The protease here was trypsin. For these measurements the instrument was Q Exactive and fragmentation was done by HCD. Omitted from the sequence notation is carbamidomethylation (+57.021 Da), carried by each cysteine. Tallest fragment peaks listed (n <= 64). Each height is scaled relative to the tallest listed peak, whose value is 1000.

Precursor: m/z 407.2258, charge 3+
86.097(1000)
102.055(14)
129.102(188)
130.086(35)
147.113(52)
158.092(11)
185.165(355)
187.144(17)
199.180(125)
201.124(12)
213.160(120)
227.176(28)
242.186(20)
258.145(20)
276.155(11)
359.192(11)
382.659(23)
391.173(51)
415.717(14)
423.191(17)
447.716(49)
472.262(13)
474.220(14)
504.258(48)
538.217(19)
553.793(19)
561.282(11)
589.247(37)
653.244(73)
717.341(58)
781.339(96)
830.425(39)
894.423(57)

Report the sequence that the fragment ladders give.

In neutral form, the 3+ precursor at m/z 407.2258 has a mass of 1218.656 Da.

The y-ion series, read from the C-terminus, with a start of 19.018 (water plus a proton):
y1 147.113: +128.095 = K
y2 276.155: +129.042 = E
y3 423.191: +147.036 = M(+15.99)
y4 538.217: +115.026 = D
y5 653.244: +115.027 = D
y6 781.339: +128.095 = K
y7 894.423: +113.084 = L/I
Remaining mass between the last y ion and MH+: 325.24 = a gap (residues unknown)

That gives [325.24]LKDDM(+15.99)EK; these steps do not settle the rest. Read L as L or I.

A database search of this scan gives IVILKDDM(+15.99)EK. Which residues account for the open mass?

325.24 = IVI (calculated 325.237)
Peptide mass: 1218.653 Da (calculated).

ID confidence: 98%
Peak annotations: 147.113 y1 +K, 276.155 y2 +E, 423.191 y3 +M(+15.99), 538.217 y4 +D, 653.244 y5 +D, 781.339 y6 +K, 391.173 y6^2+, 894.423 y7 +L, 447.716 y7^2+, 504.258 y8^2+ +I, 553.793 y9^2+ +V, 213.160 b2 +IV, 129.102 y1-H2O, 130.086 y1-NH3, 258.145 y2-H2O, 359.192 y3-CH4SO, 474.220 y4-CH4SO, 589.247 y5-CH4SO, 717.341 y6-CH4SO, 382.659 y6-NH3^2+, 830.425 y7-CH4SO, 415.717 y7-CH4SO^2+, 472.262 y8-CH4SO^2+, 185.165 a2, 199.180 int. IL-CO, 227.176 int. IL, 242.186 int. LK, 86.097 imm(L/I), 102.055 imm(E)